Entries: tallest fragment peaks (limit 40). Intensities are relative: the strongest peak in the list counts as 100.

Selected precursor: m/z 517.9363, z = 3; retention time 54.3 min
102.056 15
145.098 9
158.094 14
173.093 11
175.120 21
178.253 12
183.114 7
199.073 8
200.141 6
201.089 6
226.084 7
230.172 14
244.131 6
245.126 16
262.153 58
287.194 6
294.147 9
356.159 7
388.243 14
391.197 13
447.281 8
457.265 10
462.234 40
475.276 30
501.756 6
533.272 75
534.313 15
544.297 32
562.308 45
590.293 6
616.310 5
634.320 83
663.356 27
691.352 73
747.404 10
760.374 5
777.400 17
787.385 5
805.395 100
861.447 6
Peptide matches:
1) [+229.1629]-GTSSENLTAAESR (very high, 99%)
Formula: C59[13C]4H107N18[15N]O26
Calculated mass: 1550.7739 Da
Intensity explained: 92%
Backbone bonds with an ion: 12 of 12
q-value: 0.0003
Protein: Flagellin (Dhaf_4189, B8FTV4)
Measured neutral mass: 1550.787 Da
Specificity: one end was not made by the enzyme
Residues the ladder does not order: none
Annotated peaks: E immonium = 102.056, int(TA-CO) = 145.098, y(1)-NH3 = 158.094, int(TA) = 173.093, y(1) = 175.120, int(AE) = 201.089, cleaved tag = 230.172, int(TAA) = 244.131, y(2)-NH3 = 245.126, y(2) = 262.153, b(1) = 287.194, b(2) = 388.243, y(3) = 391.197, a(3) = 447.281, b(3)-H2O = 457.265, y(4) = 462.234, b(3) = 475.276, y(5) = 533.272, a(4) = 534.313, b(4)-H2O = 544.297, b(4) = 562.308, y(6)-H2O = 616.310, y(6) = 634.320, a(5) = 663.356, b(5) = 691.352, y(7) = 747.404, a(6) = 777.400, b(6)-H2O = 787.385, b(6) = 805.395, y(8) = 861.447

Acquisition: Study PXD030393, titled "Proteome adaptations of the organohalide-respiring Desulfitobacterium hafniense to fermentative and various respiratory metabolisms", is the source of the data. The sample was taken from Desulfitobacterium hafniense DCB-2. Enzyme used for proteolysis: trypsin. Instrument = Orbitrap Fusion Lumos; fragmentation = HCD.